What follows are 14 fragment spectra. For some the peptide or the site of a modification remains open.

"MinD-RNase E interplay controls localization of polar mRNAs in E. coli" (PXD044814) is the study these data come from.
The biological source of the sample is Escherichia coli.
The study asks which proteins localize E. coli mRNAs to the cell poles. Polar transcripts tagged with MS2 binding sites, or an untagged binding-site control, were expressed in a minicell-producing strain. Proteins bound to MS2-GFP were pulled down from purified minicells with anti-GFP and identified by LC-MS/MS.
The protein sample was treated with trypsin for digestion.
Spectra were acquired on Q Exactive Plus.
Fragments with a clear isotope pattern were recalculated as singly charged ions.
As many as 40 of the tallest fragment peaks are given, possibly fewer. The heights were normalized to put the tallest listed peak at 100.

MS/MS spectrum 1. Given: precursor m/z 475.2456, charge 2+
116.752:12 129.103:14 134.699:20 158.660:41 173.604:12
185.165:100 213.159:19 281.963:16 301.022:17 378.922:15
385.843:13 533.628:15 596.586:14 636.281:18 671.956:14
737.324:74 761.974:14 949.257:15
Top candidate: VLTADESKS (confidence 0.90)
Precursor mass error: +0.3 ppm
Explained intensity: 48%
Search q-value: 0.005
Annotation: a2 at 185.165, b2 at 213.159, y6 at 636.281, y7 at 737.324

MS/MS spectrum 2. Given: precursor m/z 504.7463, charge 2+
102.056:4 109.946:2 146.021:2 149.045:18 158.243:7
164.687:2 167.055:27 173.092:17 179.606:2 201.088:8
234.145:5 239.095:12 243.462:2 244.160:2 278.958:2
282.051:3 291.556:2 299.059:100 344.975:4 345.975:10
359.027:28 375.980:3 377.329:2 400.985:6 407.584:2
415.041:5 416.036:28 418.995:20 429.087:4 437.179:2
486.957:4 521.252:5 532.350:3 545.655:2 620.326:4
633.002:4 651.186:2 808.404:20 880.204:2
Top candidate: AESTVTADSK (confidence 0.90)
Precursor mass error: +0.9 ppm
Explained intensity: 17%
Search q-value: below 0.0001
Annotation: immonium E at 102.056, a2 at 173.092, b2 at 201.088, y2 at 234.145, y5 at 521.252, y6 at 620.326, y8 at 808.404

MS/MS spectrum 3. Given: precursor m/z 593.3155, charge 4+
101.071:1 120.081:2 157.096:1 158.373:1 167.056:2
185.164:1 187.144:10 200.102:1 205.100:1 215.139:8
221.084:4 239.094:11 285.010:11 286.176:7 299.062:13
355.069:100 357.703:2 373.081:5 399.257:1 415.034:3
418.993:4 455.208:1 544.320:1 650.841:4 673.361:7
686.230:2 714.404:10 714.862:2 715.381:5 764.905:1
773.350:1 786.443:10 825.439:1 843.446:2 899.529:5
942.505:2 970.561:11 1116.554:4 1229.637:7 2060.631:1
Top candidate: AKSDKASEGELLAQVEPEDLIK (confidence 0.90)
Precursor mass error: +0.1 ppm
Explained intensity: 15%
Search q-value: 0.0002
Annotation: immonium Q at 101.071, y3++ at 187.144, y6++ at 357.703, b13++ at 650.841, y6 at 714.404, y7-H2O at 825.439, y7 at 843.446, b11 at 1116.554, b12 at 1229.637

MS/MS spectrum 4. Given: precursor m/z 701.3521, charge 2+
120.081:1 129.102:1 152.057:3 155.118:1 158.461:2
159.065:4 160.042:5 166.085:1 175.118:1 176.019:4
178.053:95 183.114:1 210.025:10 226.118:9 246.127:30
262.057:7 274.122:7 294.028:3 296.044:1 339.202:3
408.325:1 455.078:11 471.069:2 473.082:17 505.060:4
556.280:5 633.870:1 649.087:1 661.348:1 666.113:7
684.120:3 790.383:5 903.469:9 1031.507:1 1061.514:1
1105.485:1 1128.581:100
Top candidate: C[+57.0215]LPQLENAGMLR (confidence 0.90)
Precursor mass error: -0.6 ppm
Explained intensity: 47%
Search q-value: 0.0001
Annotation: y1 at 175.118, int(PQ) at 226.118, a2 at 246.127, b2 at 274.122, int(LPQ) at 339.202, y10-NH3++ at 556.280, y6 at 661.348, y7 at 790.383, y8 at 903.469, y10 at 1128.581

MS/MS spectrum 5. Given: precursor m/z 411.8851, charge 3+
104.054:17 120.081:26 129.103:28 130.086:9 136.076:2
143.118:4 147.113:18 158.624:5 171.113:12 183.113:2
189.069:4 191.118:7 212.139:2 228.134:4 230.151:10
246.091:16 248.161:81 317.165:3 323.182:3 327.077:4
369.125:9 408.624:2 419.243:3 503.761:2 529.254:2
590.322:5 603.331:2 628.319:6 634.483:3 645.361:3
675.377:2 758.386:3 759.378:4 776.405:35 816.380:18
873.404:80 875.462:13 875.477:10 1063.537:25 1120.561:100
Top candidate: LGGMVWRADTK (confidence 0.99)
Precursor mass error: -0.1 ppm
Explained intensity: 66%
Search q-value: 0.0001
Annotation: immonium M at 104.054, y1-H2O at 129.103, y1-NH3 at 130.086, a2 at 143.118, y1 at 147.113, b2 at 171.113, int(GM) at 189.069, b3 at 228.134, y2-H2O at 230.151, int(GGM) at 246.091, y2 at 248.161, y8++ at 503.761, int(WRAD) at 529.254, y5 at 590.322, y6-NH3 at 759.378, y6 at 776.405, y7 at 875.477, y9 at 1063.537, y10 at 1120.561

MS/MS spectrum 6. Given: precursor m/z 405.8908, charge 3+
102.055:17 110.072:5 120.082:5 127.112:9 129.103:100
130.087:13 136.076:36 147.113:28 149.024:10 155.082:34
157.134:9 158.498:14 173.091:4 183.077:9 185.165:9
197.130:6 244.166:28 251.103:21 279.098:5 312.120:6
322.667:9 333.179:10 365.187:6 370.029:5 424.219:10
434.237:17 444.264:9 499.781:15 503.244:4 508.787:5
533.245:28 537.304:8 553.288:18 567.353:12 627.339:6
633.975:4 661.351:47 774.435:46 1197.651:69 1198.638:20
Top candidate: QAEILKAEGEK (confidence 0.99)
Precursor mass error: -0.1 ppm
Explained intensity: 46%
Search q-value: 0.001
Annotation: immonium E at 102.055, y1-H2O at 129.103, y1-NH3 at 130.087, y1 at 147.113, b2-NH3 at 183.077, b3-NH3 at 312.120, y6-NH3++ at 322.667, y3 at 333.179, b4-H2O at 424.219, y8++ at 444.264, y9-H2O++ at 499.781, y9++ at 508.787, b5-H2O at 537.304, y6 at 661.351, y7 at 774.435

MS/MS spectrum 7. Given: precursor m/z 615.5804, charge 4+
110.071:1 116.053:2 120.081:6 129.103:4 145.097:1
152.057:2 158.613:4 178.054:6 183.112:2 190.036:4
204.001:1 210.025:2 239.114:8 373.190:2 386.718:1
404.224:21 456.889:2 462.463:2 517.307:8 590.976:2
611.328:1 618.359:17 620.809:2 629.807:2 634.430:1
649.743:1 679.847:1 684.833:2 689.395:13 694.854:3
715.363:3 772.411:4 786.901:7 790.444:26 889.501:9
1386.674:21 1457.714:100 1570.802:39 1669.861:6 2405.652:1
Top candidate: THGSALFTRGETQALVTATLGTAR (confidence 0.90)
Precursor mass error: -0.1 ppm
Explained intensity: 84%
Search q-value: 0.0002
Annotation: immonium H at 110.071, immonium F at 120.081, b2 at 239.114, y8-H2O++ at 386.718, y4 at 404.224, y5 at 517.307, b17+++ at 590.976, prec-NH3++++ at 611.328, y6 at 618.359, b12-H2O++ at 620.809, b12++ at 629.807, b13-H2O++ at 684.833, y7 at 689.395, y8 at 790.444, y9 at 889.501, b13 at 1386.674, b14 at 1457.714, b15 at 1570.802, b16 at 1669.861

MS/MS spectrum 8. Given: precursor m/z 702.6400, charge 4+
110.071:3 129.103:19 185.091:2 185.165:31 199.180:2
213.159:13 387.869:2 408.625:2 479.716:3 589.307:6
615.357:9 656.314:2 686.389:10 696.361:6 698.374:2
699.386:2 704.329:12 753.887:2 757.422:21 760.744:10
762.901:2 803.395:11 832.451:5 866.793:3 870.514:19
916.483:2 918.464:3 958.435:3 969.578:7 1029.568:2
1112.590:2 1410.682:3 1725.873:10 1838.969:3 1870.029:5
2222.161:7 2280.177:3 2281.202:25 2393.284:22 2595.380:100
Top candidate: IVTTLGPATDRDNNLEKVIAAGANVVR (confidence 0.90)
Precursor mass error: +0.3 ppm
Explained intensity: 63%
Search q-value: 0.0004
Annotation: a2 at 185.165, b2 at 213.159, y6 at 615.357, y7 at 686.389, prec-NH3++++ at 698.374, y8 at 757.422, y22+++ at 760.744, y9 at 870.514, y10 at 969.578, b17 at 1838.969, y22 at 2280.177, y23 at 2393.284, y25 at 2595.380

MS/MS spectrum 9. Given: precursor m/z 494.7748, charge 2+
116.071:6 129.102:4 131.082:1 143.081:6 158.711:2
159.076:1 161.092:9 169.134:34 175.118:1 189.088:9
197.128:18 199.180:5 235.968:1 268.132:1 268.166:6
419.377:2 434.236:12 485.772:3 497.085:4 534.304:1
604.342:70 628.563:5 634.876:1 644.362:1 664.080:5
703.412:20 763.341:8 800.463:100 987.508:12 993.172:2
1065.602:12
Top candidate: STPVAVSTAR (confidence 0.99)
Precursor mass error: +0.1 ppm
Explained intensity: 78%
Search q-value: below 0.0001
Annotation: a2 at 161.092, int(PV-CO) at 169.134, y1 at 175.118, b2 at 189.088, int(PV) at 197.128, b3-H2O at 268.132, int(PVA) at 268.166, y4 at 434.236, prec-H2O++ at 485.772, y6 at 604.342, y7 at 703.412, y8 at 800.463

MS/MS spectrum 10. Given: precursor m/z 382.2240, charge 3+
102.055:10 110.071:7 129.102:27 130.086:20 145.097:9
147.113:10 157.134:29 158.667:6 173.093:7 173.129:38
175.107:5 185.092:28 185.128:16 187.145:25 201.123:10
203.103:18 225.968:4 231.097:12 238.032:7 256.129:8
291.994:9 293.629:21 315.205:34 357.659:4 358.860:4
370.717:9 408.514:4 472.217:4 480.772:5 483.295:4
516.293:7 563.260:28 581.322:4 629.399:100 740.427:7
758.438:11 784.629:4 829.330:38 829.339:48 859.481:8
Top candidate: IATTEPGTKVK (confidence 0.99)
Precursor mass error: +0.2 ppm
Explained intensity: 47%
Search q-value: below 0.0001
Annotation: immonium E at 102.055, y1-H2O at 129.102, y1-NH3 at 130.086, y1 at 147.113, a2 at 157.134, b2 at 185.128, int(PGT) at 256.129, y6++ at 315.205, y7-H2O++ at 370.717, y9++ at 480.772, int(PGTKV) at 483.295, y10++ at 516.293, y6 at 629.399, y7-H2O at 740.427, y7 at 758.438, y8 at 859.481

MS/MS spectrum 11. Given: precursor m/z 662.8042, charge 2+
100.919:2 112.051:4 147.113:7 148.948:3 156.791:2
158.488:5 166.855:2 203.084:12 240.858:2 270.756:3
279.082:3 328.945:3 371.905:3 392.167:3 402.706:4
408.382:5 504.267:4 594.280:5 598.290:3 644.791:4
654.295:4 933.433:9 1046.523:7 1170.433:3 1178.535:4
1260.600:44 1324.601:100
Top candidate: M[+15.9949]MLEHYQQTK (confidence 0.65); or MM[+15.9949]LEHYQQTK (confidence 0.25)
These differ only in where the modification sits.
Annotation for the first candidate: y1 at 147.113, b2 at 279.082, b3 at 392.167, y6++ at 402.706, prec-NH3++ at 654.295, y7 at 933.433, y8 at 1046.523, prec at 1324.601

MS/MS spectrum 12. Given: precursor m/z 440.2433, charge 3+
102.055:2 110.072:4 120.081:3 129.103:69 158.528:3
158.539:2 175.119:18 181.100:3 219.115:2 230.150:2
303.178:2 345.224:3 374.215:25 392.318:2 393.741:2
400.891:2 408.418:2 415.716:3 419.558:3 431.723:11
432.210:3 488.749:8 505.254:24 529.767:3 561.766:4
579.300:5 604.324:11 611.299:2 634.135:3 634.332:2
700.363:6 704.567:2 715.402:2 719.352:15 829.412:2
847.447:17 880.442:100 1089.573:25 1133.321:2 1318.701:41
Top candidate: TKLEKDVMAQR (confidence 0.99)
Precursor mass error: +0.5 ppm
Explained intensity: 35%
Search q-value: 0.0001
Annotation: immonium E at 102.055, y1 at 175.119, b2 at 230.150, y2 at 303.178, y3 at 374.215, y7-NH3++ at 415.716, y8++ at 488.749, y4 at 505.254, y5 at 604.324, b6 at 715.402, y6 at 719.352, y7 at 847.447, y9 at 1089.573

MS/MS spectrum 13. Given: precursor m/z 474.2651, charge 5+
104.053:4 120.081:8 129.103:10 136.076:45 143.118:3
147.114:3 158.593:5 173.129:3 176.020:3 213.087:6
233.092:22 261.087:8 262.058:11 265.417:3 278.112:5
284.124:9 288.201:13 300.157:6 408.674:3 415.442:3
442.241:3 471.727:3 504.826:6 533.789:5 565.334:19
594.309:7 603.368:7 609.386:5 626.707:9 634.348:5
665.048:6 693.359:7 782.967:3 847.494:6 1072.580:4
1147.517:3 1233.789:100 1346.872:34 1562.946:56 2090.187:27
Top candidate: YNPDALMTDLPKPLRLTRPR (confidence 0.90)
Precursor mass error: -0.1 ppm
Explained intensity: 71%
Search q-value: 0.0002
Annotation: immonium M at 104.053, immonium Y at 136.076, int(PD) at 213.087, b2-NH3 at 261.087, b2 at 278.112, int(PDA) at 284.124, int(DAL) at 300.157, y8++ at 504.826, y14+++ at 565.334, y16+++ at 626.707, y17+++ at 665.048, y14++ at 847.494, y10 at 1233.789, y11 at 1346.872, y13 at 1562.946, y18 at 2090.187

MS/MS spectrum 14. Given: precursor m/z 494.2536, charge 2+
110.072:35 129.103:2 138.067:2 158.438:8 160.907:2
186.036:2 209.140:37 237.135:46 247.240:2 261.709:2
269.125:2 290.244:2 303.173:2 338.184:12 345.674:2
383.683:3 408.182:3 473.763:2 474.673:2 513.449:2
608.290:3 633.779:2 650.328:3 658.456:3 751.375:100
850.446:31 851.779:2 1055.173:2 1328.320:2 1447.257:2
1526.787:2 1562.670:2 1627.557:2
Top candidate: HVGGVAEYR (confidence 0.90)
Precursor mass error: -0.7 ppm
Explained intensity: 82%
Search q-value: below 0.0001
Annotation: immonium H at 110.072, a2 at 209.140, b2 at 237.135, y2 at 338.184, b7 at 650.328, y7 at 751.375, y8 at 850.446